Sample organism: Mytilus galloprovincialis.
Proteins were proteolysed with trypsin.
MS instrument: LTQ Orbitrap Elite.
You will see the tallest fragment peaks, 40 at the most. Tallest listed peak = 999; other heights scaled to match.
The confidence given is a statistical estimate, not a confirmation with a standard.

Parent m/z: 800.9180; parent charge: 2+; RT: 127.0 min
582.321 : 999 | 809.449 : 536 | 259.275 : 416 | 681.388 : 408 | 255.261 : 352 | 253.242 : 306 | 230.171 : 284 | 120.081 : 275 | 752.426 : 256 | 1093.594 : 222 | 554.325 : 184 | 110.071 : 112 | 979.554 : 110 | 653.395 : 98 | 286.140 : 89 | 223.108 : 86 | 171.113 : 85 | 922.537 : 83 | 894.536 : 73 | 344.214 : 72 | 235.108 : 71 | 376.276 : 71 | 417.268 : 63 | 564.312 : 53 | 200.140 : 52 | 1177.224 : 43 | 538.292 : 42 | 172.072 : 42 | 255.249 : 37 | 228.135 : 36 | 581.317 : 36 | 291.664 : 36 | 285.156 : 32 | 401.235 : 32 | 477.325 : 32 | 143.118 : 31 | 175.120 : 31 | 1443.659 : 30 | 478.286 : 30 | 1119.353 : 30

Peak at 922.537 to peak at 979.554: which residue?
Difference 57.017, in line with glycine (G) (residue mass 57.021).

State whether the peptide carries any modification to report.
Yes, this peptide has a TMT 6/10/11-plex tag on the N-terminus.

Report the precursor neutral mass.
From (m/z − 1.00728) × 2 we get 1599.821 Da.

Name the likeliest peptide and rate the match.
- [TMT6plex]-NTHVAGIGNIGDFG (0.99)

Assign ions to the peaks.
110.07 immonium H, 120.08 immonium F, 143.12 internal VA-CO, 171.11 internal VA, 172.07 internal GN, 200.14 internal NI-CO, 223.11 y2, 228.14 internal NI, 230.17 cleaved tag, 285.16 internal IGN, 286.14 internal IGD, 344.21 b1, 417.27 a2, 538.29 b9-H2O^2, 554.33 a3, 564.31 b3-H2O, 582.32 b3, 653.40 a4, 681.39 b4, 752.43 b5, 809.45 b6, 894.54 a7, 922.54 b7, 979.55 b8, 1093.59 b9